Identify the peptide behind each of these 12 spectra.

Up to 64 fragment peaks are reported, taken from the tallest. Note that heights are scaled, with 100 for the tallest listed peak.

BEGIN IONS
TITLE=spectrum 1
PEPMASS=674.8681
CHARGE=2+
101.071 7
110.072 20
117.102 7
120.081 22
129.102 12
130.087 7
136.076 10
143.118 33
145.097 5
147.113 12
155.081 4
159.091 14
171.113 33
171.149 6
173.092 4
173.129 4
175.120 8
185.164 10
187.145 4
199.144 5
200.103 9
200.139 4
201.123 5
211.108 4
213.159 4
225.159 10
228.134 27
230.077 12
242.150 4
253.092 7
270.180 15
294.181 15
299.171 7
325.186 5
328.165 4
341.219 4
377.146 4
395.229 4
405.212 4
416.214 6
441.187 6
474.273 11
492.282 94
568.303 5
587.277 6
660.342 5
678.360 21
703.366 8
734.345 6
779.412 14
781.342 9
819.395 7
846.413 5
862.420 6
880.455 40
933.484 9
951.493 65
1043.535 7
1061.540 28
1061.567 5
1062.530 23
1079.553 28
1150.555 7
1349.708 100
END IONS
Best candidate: GLVQATTWPTFK, near certain
Residues whose order the peaks leave open: G1-L2
Peak annotations: 147.11 y1 +K | 294.18 y2 +F | 395.23 y3 +T | 492.28 y4 +P | 678.36 y5 +W | 779.41 y6 +T | 880.46 y7 +T | 951.49 y8 +A | 1079.55 y9 +Q | 171.11 b2 +GL | 270.18 b3 +V | 129.10 y1-H2O | 130.09 y1-NH3 | 474.27 y4-H2O | 933.48 y8-H2O | 1061.54 y9-H2O | 1062.53 y9-NH3 | 143.12 a2 | 145.10 internal-AT-CO | 155.08 internal-AT-H2O | 173.09 internal-AT | 185.16 internal-LV-CO | 200.10 internal-QA | 200.14 internal-VQ-CO | 213.16 internal-LV | 228.13 internal-VQ | 299.17 internal-VQA | 341.22 internal-LVQ | 101.07 immonium Q | 120.08 immonium F | 159.09 immonium W

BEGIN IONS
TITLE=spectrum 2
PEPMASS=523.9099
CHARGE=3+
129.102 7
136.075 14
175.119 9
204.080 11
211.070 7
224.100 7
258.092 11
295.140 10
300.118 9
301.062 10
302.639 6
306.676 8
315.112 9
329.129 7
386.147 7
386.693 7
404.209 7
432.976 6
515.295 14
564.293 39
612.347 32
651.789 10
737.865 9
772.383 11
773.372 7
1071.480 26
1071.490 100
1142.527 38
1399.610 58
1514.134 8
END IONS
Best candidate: IGPC[Carbamidomethyl]APSDC[Carbamidomethyl]PPKDR, near certain
Residues whose order the peaks leave open: I1-G2, P6-D8, P11-D13
Peak annotations: 175.12 y1 +R | 515.30 y4 +PKD | 612.35 y5 +P | 306.68 y5(2+) | 772.38 y6 +C[Carbamidomethyl] | 386.69 y6(2+) | 1071.49 y9 +PSD | 1142.53 y10 +A | 651.79 y11(2+) +C[Carbamidomethyl] | 1399.61 y12 +P | 258.09 internal-PC[Carbamidomethyl] | 300.12 internal-PSD | 315.11 internal-GPC[Carbamidomethyl] | 329.13 internal-PC[Carbamidomethyl]A | 386.15 internal-GPC[Carbamidomethyl]A

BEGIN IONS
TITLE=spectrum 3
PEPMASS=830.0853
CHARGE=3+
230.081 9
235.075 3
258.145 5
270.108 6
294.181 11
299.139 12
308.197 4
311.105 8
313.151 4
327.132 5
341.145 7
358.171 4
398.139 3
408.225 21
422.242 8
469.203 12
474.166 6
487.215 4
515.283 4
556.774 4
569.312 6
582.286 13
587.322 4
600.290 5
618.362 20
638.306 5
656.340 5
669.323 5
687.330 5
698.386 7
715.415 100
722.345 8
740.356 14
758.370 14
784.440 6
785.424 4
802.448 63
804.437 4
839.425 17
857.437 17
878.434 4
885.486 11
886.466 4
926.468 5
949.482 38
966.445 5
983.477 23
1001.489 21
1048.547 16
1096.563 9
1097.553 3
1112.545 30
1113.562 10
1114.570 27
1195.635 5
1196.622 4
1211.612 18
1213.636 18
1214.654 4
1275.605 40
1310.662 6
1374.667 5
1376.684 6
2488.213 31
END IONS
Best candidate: EGTAQLSAVSGLVYYM[Oxidation]SPPLNFK, near certain
Residues whose order the peaks leave open: E1-Q5, S10-G11, P19-L20, F22-K23
Peak annotations: 294.18 y2 +FK | 408.23 y3 +N | 618.36 y5 +PL | 715.42 y6 +P | 802.45 y7 +S | 949.48 y8 +M[Oxidation] | 1112.55 y9 +Y | 556.77 y9(2+) | 1275.61 y10 +Y | 638.31 y10(2+) | 1374.67 y11 +V | 487.22 b5 | 600.29 b6 +L | 687.33 b7 +S | 758.37 b8 +A | 857.44 b9 +V | 1001.49 b11 +SG | 1114.57 b12 +L | 1213.64 b13 +V | 698.39 y6-NH3 | 784.44 y7-H2O | 785.42 y7-NH3 | 885.49 y8-CH4SO | 1048.55 y9-CH4SO | 1211.61 y10-CH4SO | 270.11 b3-H2O | 341.15 b4-H2O | 469.20 b5-H2O | 582.29 b6-H2O | 669.32 b7-H2O | 740.36 b8-H2O | 839.43 b9-H2O | 926.47 b10-H2O | 983.48 b11-H2O | 1096.56 b12-H2O | 1097.55 b12-NH3 | 1195.64 b13-H2O | 1196.62 b13-NH3 | 235.08 internal-M[Oxidation]S | 258.15 internal-SAV | 299.14 internal-YY-CO | 308.20 internal-PPL | 311.11 internal-YM[Oxidation] | 327.13 internal-YY | 358.17 internal-GTAQ | 398.14 internal-YM[Oxidation]S | 422.24 internal-PPLN | 474.17 internal-YYM[Oxidation]

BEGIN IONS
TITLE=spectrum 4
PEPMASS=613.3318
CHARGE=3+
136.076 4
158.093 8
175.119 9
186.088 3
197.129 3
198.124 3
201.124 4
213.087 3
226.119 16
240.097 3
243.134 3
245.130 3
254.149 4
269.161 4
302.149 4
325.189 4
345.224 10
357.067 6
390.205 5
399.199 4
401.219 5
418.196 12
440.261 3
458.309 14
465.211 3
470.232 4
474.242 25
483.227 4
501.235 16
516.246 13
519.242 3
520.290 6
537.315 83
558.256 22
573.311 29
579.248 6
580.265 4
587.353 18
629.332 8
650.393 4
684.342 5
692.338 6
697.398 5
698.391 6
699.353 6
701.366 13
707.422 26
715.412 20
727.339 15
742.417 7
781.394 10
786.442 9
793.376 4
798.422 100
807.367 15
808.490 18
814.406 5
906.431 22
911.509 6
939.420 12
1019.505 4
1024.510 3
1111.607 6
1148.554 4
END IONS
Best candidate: NAPFGVDLLLPQVGGNAR, very likely
Residues whose order the peaks leave open: N1-A2, P3-L8, G14-A17
Peak annotations: 175.12 y1 +R | 474.24 y5 | 573.31 y6 +V | 701.37 y7 +Q | 798.42 y8 +P | 911.51 y9 +L | 186.09 b2 +NA | 814.41 b8 | 684.34 y7-NH3 | 781.39 y8-NH3 | 158.09 a2 | 302.15 internal-PFG | 325.19 internal-PQV | 401.22 internal-PFGV | 516.25 internal-PFGVD | 629.33 internal-PFGVDL

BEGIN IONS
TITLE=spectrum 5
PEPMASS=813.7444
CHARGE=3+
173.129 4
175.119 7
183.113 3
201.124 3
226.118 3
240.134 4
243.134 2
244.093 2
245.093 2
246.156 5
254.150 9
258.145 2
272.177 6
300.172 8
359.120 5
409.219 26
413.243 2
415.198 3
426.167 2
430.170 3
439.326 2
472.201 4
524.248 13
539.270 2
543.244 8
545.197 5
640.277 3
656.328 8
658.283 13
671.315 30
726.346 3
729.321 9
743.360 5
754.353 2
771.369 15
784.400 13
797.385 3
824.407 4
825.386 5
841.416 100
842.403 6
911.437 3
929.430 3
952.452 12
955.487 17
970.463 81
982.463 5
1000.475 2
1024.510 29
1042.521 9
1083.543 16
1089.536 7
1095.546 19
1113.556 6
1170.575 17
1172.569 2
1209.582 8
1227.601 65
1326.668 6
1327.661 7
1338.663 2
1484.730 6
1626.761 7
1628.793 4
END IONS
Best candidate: IWDQDIAISAVGSIEGLFDYAR, near certain
Residues whose order the peaks leave open: I1-W2, Q4-D5
Peak annotations: 175.12 y1 +R | 246.16 y2 +A | 409.22 y3 +Y | 524.25 y4 +D | 671.32 y5 +F | 784.40 y6 +L | 841.42 y7 +G | 970.46 y8 +E | 1083.54 y9 +I | 1170.58 y10 +S | 1227.60 y11 +G | 1326.67 y12 +V | 1484.73 y14 +SA | 300.17 b2 +IW | 415.20 b3 +D | 658.28 b5 +QD | 771.37 b6 +I | 842.40 b7 +A | 955.49 b8 +I | 1042.52 b9 +S | 1113.56 b10 +A | 952.45 y8-H2O | 1209.58 y11-H2O | 640.28 b5-H2O | 1024.51 b9-H2O | 1095.55 b10-H2O | 1338.66 b13-H2O | 272.18 a2 | 173.13 internal-IS-CO | 183.11 internal-IS-H2O | 201.12 internal-IS | 240.13 internal-SAV-H2O | 243.13 internal-IE | 244.09 internal-DQ | 258.15 internal-SAV | 359.12 internal-DQD | 426.17 internal-FDY | 430.17 internal-WDQ | 472.20 internal-DQDI | 545.20 internal-WDQD | 1327.66 y12 isotope

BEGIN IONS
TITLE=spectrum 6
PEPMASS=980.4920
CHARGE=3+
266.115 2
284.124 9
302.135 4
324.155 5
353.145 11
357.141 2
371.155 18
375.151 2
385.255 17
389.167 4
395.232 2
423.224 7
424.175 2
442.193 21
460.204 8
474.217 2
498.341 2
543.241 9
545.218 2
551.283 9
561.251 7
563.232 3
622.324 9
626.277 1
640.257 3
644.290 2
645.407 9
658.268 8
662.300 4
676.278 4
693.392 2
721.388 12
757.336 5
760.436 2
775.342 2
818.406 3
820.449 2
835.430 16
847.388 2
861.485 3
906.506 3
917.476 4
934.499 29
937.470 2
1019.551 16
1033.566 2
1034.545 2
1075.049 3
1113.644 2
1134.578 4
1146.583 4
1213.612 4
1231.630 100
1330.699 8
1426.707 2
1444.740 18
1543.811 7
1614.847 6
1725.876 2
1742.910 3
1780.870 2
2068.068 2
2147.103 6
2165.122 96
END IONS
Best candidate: [Acetyl]-ASTSATDVPPEVQAVNVPDGTTDFIPLR, near certain
Residues whose order the peaks leave open: A1-T3, P10-V12, G20-T21, P26-R28
Peak annotations: 385.26 y3 +PLR | 498.34 y4 +I | 645.41 y5 +F | 760.44 y6 +D | 861.49 y7 +T | 1019.55 y9 +GT | 1134.58 y10 +D | 1231.63 y11 +P | 1330.70 y12 +V | 1444.74 y13 +N | 1543.81 y14 +V | 1614.85 y15 +A | 1742.91 y16 +Q | 2068.07 y19 +PEV | 1034.55 y19(2+) | 2165.12 y20 +P | 302.14 b3 +[Acetyl]-AST | 389.17 b4 +S | 460.20 b5 +A | 561.25 b6 +T | 676.28 b7 +D | 775.34 b8 +V | 1213.61 y11-H2O | 1725.88 y16-NH3 | 2147.10 y20-H2O | 284.12 b3-H2O | 371.16 b4-H2O | 442.19 b5-H2O | 543.24 b6-H2O | 658.27 b7-H2O | 757.34 b8-H2O | 324.16 internal-PPE | 375.15 internal-SATD | 423.22 internal-VPPE | 551.28 internal-PPEVQ | 622.32 internal-PPEVQA

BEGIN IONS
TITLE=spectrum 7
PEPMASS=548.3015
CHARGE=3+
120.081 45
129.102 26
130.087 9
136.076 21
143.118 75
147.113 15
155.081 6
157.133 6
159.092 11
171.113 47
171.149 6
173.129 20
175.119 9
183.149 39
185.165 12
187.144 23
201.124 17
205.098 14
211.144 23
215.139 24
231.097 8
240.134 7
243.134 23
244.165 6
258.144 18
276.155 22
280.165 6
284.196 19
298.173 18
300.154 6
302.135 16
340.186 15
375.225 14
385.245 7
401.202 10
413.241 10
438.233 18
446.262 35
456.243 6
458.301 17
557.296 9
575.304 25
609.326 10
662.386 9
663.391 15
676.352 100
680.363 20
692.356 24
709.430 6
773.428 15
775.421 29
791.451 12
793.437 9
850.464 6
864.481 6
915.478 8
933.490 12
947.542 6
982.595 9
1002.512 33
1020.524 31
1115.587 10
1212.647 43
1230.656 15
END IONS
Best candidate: AVLEPLSGTVTEAVEK, near certain
Residues whose order the peaks leave open: A1-V2, P5-L6, G8-T9
Peak annotations: 147.11 y1 +K | 276.16 y2 +E | 375.23 y3 +V | 446.26 y4 +A | 575.30 y5 +E | 676.35 y6 +T | 775.42 y7 +V | 933.49 y9 +GT | 1020.52 y10 +S | 1230.66 y12 +PL | 171.11 b2 +AV | 284.20 b3 +L | 413.24 b4 +E | 129.10 y1-H2O | 130.09 y1-NH3 | 258.14 y2-H2O | 557.30 y5-H2O | 915.48 y9-H2O | 1002.51 y10-H2O | 1115.59 y11-H2O | 1212.65 y12-H2O | 850.46 b9-H2O | 143.12 a2 | 385.25 a4 | 173.13 internal-LS-CO | 183.15 internal-PL-CO | 201.12 internal-LS | 211.14 internal-PL | 215.14 internal-LE-CO | 231.10 internal-TE | 243.13 internal-LE | 300.15 internal-EAV | 302.14 internal-TEA | 340.19 internal-LEP | 401.20 internal-VTEA | 456.24 internal-PLSGT

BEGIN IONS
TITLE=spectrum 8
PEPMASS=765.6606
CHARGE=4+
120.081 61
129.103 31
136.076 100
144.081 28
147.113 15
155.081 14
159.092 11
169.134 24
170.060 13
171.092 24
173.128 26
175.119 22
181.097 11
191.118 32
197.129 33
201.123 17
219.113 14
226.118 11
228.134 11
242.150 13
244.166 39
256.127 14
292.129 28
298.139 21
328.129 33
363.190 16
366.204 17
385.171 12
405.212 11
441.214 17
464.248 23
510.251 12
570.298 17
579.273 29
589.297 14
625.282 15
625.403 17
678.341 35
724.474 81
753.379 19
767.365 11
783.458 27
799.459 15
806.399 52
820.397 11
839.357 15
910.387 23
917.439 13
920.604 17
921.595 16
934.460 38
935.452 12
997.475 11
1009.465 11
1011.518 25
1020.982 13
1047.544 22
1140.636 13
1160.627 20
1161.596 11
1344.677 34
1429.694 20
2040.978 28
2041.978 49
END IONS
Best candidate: KLAIAAGVPVVPGTEGAVETFEAVKDFTDK, very likely
Residues whose order the peaks leave open: K1-G7, P9-V10, P12-V18, E19-V24, T28-D29
Peak annotations: 147.11 y1 +K | 363.19 y3 +TD | 510.25 y4 +F | 625.28 y5 +D | 753.38 y6 +K | 1429.69 y12 | 2040.98 y19 | 1020.98 y19(2+) | 625.40 b7 | 724.47 b8 +V | 920.60 b10 +PV | 129.10 y1-H2O | 820.40 y15-NH3(2+) | 935.45 y17-NH3(2+) | 228.13 internal-AGV | 256.13 internal-PGT | 385.17 internal-PGTE | 120.08 immonium F | 2041.98 y19 isotope

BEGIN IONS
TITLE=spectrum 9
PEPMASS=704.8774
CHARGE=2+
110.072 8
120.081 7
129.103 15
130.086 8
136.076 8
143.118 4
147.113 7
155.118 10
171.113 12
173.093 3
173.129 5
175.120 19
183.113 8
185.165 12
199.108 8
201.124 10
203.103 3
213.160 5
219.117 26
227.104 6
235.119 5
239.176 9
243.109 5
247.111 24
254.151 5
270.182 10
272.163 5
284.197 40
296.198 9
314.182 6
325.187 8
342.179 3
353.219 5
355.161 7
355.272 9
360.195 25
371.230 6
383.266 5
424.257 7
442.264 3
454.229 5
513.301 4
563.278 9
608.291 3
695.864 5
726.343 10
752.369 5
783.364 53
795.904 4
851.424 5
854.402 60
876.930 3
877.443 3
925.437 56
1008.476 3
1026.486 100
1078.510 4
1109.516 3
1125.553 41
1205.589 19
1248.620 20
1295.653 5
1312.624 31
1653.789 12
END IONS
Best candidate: IGIVTAAGYTTADR, near certain
Residues whose order the peaks leave open: T10-D13
Peak annotations: 175.12 y1 +R | 563.28 y5 | 726.34 y6 +Y | 783.36 y7 +G | 854.40 y8 +A | 925.44 y9 +A | 1026.49 y10 +T | 1125.55 y11 +V | 1295.65 y13 +GI | 171.11 b2 +IG | 284.20 b3 +I | 383.27 b4 +V | 1008.48 y10-H2O | 143.12 a2 | 355.27 a4 | 695.86 parent-H2O(2+) | 173.09 internal-TA | 173.13 internal-VT-CO | 183.11 internal-VT-H2O | 185.17 internal-IV-CO | 201.12 internal-VT | 203.10 internal-TT | 213.16 internal-IV | 254.15 internal-VTA-H2O | 270.18 internal-GIV | 272.16 internal-VTA | 371.23 internal-GIVT | 136.08 immonium Y

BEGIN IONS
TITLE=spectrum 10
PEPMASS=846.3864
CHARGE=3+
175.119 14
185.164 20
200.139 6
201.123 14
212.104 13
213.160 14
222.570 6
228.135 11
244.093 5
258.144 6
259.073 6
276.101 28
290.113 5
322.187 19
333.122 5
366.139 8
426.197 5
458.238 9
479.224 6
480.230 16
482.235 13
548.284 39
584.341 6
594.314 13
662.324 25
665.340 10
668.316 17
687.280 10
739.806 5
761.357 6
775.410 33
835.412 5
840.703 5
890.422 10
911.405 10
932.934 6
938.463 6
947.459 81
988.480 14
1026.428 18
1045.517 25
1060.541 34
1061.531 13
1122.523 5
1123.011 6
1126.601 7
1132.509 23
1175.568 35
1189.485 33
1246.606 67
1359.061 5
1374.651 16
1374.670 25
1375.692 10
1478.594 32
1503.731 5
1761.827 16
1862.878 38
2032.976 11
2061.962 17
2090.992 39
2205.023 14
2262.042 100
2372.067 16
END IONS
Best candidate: M[Oxidation]QGDGGLTEEEKADLGDLNPEFR, near certain
Residues whose order the peaks leave open: M1-Q2, D4-G5, E11-K12, G16-D17, P20-E21
Peak annotations: 175.12 y1 +R | 322.19 y2 +F | 548.28 y4 +PE | 662.32 y5 +N | 775.41 y6 +L | 947.46 y8 +GD | 1060.54 y9 +L | 1175.57 y10 +D | 1246.61 y11 +A | 1503.73 y13 +EK | 1761.83 y15 +EE | 1862.88 y16 +T | 988.48 y17(2+) +L | 2032.98 y18 +G | 2205.02 y20 +DG | 2262.04 y21 +G | 276.10 b2 +M[Oxidation]Q | 333.12 b3 +G | 1122.52 y21-H2O(2+) | 1123.01 y21-NH3(2+) | 212.10 b2-CH4SO | 259.07 b2-NH3 | 840.70 parent-NH3(3+) | 200.14 internal-KA | 228.14 internal-LN | 258.14 internal-EK

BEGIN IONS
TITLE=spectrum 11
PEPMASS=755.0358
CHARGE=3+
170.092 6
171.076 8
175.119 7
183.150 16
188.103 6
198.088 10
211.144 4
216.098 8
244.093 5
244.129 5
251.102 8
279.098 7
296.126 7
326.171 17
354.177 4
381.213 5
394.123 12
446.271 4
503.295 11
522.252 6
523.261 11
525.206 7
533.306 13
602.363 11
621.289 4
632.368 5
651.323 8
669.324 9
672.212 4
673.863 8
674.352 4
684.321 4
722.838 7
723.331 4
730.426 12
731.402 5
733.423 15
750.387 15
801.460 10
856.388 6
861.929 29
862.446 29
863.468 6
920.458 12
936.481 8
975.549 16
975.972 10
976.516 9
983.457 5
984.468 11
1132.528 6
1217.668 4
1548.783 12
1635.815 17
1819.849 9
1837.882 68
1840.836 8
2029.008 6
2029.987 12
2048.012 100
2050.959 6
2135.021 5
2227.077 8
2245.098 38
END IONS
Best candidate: QSPIDSSSDEGGKLETVSGTIR, very likely
Residues whose order the peaks leave open: S8-D9, G11-K13, G19-I21
Peak annotations: 175.12 y1 +R | 446.27 y4 +GTI | 533.31 y5 +S | 632.37 y6 +V | 733.42 y7 +T | 862.45 y8 +E | 975.55 y9 +L | 1217.67 y12 +GGK | 673.86 y13(2+) +E | 1548.78 y15 +SD | 1635.82 y16 +S | 861.93 y17(2+) +S | 1837.88 y18 +D | 975.97 y19(2+) +I | 2048.01 y20 +P | 2135.02 y21 +S | 216.10 b2 +QS | 1819.85 y18-H2O | 2029.99 y20-H2O | 198.09 b2-H2O | 296.13 b3-NH3 | 523.26 b5-H2O | 188.10 a2 | 183.15 internal-PI-CO | 211.14 internal-PI | 244.09 internal-EGG | 244.13 internal-VSG | 326.17 internal-PID

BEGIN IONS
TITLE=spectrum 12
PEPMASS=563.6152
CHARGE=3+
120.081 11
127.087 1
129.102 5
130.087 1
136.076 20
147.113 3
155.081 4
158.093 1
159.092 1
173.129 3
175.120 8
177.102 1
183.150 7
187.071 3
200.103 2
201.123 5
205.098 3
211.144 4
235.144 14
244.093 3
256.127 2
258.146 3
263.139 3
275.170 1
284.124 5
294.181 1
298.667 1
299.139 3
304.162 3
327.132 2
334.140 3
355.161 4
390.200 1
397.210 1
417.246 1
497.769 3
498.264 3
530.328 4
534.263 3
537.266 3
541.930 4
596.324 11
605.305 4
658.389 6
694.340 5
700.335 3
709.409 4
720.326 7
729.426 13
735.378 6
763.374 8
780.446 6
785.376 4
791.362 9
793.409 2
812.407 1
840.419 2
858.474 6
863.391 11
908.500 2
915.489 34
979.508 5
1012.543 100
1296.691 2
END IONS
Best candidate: AGAQTLQDIADANSGTR, very likely
Residues whose order the peaks leave open: A1-A3, Q4-D8, N13-T16
Peak annotations: 175.12 y1 +R | 534.26 y5 | 605.31 y6 +A | 720.33 y7 +D | 791.36 y8 +A | 200.10 b3 +AGA | 785.38 b8 | 158.09 y1-NH3

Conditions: Source organism: Sordaria macrospora. Enzyme: trypsin. The instrument in this experiment was Q Exactive HF. The software merged each recognised isotope cluster into one peak at charge 1.